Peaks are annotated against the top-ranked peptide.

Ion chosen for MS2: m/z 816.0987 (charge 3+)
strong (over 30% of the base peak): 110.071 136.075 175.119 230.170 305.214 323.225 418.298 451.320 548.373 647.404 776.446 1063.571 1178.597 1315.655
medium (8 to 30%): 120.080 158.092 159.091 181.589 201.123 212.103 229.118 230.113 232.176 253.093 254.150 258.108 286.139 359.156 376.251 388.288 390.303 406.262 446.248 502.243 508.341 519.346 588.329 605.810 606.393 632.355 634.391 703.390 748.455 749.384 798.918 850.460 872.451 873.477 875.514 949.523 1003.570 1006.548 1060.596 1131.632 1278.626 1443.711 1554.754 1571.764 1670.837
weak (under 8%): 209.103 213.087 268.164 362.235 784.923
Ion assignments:
- 175.119: y1
- 632.355: y5
- 703.390: y6
- 850.460: y7
- 949.523: y8
- 1006.548: y9
- 1063.571: y10
- 1178.597: y11
- 1315.655: y12
- 1443.711: y14
- 1571.764: y15
- 1670.837: y16
- 418.298: b1
- 519.346: b2
- 647.404: b3
- 776.446: b4
- 875.514: b5
- 1003.570: b6
- 1060.596: b7
- 1131.632: b8
- 749.384: b12 2+
- 798.918: b13 2+
- 872.451: b14 2+
- 158.092: y1-NH3
- 502.243: y4-NH3
- 1554.754: y15-NH3
- 390.303: a1
- 748.455: a4
- 201.123: internal-EV-CO
- 209.103: internal-AH
- 212.103: internal-TQ-H2O
- 229.118: internal-EV
- 230.113: internal-TQ
- 253.093: internal-HD
- 258.108: internal-QE
- 359.156: internal-TQE
- 110.071: Imm-H
- 120.080: Imm-F
- 305.214: whole tag
Assignment: [+304.2071]-ITQEVQGAHDGGVFALC[+57.0215]ALR (very high)
Modifications: a TMTpro tag on the N-terminus and carbamidomethylation on C17; Error: -0.7 ppm; Organism: Mus musculus; Measured neutral mass: 2445.274 Da; Order not shown by the fragments: L16-L19

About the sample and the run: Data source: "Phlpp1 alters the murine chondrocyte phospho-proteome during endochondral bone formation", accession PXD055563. Organism: Mus musculus. Conditions of this sample: material: chondrocytes; extract: total protein (unenriched); fraction: 06. Digestion of the proteins employed trypsin. The peptides were measured on Orbitrap Fusion Lumos.